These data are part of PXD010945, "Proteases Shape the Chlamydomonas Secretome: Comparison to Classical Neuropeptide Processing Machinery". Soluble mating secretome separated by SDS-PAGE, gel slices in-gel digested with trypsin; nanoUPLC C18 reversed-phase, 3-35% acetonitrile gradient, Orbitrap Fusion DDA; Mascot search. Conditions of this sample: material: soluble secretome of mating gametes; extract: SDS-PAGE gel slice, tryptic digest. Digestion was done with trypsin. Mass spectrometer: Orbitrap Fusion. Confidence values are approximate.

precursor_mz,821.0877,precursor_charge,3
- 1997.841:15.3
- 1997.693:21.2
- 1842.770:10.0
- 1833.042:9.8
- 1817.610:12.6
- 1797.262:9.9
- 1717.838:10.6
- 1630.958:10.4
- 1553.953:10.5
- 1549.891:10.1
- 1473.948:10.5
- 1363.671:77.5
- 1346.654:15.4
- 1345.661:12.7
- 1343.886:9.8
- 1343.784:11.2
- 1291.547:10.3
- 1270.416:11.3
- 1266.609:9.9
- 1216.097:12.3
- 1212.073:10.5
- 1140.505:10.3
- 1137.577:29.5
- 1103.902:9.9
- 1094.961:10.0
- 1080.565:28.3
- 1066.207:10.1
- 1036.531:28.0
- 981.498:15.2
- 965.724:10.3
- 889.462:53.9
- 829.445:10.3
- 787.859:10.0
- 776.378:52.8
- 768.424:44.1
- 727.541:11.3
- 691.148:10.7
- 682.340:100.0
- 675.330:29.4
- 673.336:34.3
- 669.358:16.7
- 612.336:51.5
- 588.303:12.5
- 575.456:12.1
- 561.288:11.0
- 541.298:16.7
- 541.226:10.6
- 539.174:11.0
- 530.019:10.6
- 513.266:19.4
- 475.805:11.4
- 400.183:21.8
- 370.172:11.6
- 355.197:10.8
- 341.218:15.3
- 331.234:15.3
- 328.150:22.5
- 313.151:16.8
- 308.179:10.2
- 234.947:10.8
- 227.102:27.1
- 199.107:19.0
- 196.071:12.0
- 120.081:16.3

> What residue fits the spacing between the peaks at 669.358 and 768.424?
Between the peaks lies a gap of 99.066, matching valine (V), for which the residue mass is 99.068.

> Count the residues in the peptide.
24 residues.

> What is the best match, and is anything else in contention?
AAEQLVGVGSSVPETFLTNDDLAK [99%]

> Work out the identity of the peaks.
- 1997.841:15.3 unassigned
- 1997.693:21.2 unassigned
- 1842.770:10.0 unassigned
- 1833.042:9.8 unassigned
- 1817.610:12.6 unassigned
- 1797.262:9.9 unassigned
- 1717.838:10.6 unassigned
- 1630.958:10.4 unassigned
- 1553.953:10.5 unassigned
- 1549.891:10.1 unassigned
- 1473.948:10.5 unassigned
- 1363.671:77.5 y12
- 1346.654:15.4 y12-NH3
- 1345.661:12.7 y12-H2O
- 1343.886:9.8 unassigned
- 1343.784:11.2 unassigned
- 1291.547:10.3 unassigned
- 1270.416:11.3 unassigned
- 1266.609:9.9 y11
- 1216.097:12.3 unassigned
- 1212.073:10.5 unassigned
- 1140.505:10.3 unassigned
- 1137.577:29.5 y10
- 1103.902:9.9 unassigned
- 1094.961:10.0 unassigned
- 1080.565:28.3 b12-H2O
- 1066.207:10.1 unassigned
- 1036.531:28.0 y9
- 981.498:15.2 b11-H2O
- 965.724:10.3 unassigned
- 889.462:53.9 y8
- 829.445:10.3 unassigned
- 787.859:10.0 unassigned
- 776.378:52.8 y7
- 768.424:44.1 b8
- 727.541:11.3 unassigned
- 691.148:10.7 unassigned
- 682.340:100.0 y12 2+
- 675.330:29.4 y6
- 673.336:34.3 y12-H2O 2+
- 669.358:16.7 b7
- 612.336:51.5 b6
- 588.303:12.5 int(PETFL)
- 575.456:12.1 unassigned
- 561.288:11.0 y5
- 541.298:16.7 unassigned
- 541.226:10.6 unassigned
- 539.174:11.0 unassigned
- 530.019:10.6 unassigned
- 513.266:19.4 b5
- 475.805:11.4 unassigned
- 400.183:21.8 b4
- 370.172:11.6 unassigned
- 355.197:10.8 unassigned
- 341.218:15.3 int(QLV)
- 331.234:15.3 y3
- 328.150:22.5 int(PET)
- 313.151:16.8 unassigned
- 308.179:10.2 unassigned
- 234.947:10.8 unassigned
- 227.102:27.1 int(PE)
- 199.107:19.0 int(PE-CO)
- 196.071:12.0 unassigned
- 120.081:16.3 Imm-F